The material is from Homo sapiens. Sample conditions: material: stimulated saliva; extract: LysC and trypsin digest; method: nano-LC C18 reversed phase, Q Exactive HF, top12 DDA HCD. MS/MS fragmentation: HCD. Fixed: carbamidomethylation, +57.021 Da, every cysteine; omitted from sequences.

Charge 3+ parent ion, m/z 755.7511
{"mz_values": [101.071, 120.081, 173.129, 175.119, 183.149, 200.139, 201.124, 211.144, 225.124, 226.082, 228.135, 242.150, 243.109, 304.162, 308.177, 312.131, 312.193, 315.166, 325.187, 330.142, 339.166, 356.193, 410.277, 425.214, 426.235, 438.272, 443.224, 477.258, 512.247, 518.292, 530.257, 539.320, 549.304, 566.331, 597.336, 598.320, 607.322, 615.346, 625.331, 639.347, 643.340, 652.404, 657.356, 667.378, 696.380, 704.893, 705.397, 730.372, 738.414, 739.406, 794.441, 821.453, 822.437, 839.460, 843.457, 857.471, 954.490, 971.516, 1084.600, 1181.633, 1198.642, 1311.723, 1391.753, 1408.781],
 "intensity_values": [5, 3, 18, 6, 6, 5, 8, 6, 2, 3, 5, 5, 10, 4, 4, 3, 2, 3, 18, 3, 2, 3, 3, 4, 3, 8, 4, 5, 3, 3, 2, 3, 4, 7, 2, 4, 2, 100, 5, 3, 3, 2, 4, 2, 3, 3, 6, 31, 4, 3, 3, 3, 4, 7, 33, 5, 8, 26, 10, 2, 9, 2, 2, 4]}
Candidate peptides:
- TVNQSLLTPLNLQIDPTIQ(deam)R [90%]
Monoisotopic mass: 2264.2376 Da | Precursor error: -2.7 ppm | Taxon: Homo sapiens
Peak annotations: 101.071 is Imm-Q | 173.129 is a2 | 175.119 is y1 | 183.149 is int(PL-CO) | 200.139 is int(LN-CO) | 201.124 is b2 | 211.144 is int(PL) | 228.135 is int(LN) | 242.150 is int(LQ) | 243.109 is int(NQ) | 304.162 is y2 | 308.177 is y5 2+ | 312.131 is int(NQS-H2O) | 312.193 is int(LTP) | 315.166 is b3 | 325.187 is int(PLN) | 330.142 is int(NQS) | 356.193 is int(NLQ) | 425.214 is b4-H2O | 426.235 is int(TPLN) | 438.272 is int(PLNL) | 443.224 is b4 | 477.258 is y8-H2O 2+ | 512.247 is b5-H2O | 518.292 is y4 | 530.257 is b5 | 566.331 is int(PLNLQ) | 597.336 is y5-H2O | 598.320 is y5-NH3 | 615.346 is y5 | 625.331 is b6-H2O | 643.340 is b6 | 696.380 is y12-NH3 2+ | 704.893 is y12 2+ | 730.372 is y6 | 738.414 is b7-H2O | 839.460 is b8-H2O | 843.457 is y7 | 857.471 is b8 | 954.490 is y8-NH3 | 971.516 is y8 | 1084.600 is y9 | 1198.642 is y10 | 1311.723 is y11 | 1391.753 is y12-NH3 | 1408.781 is y12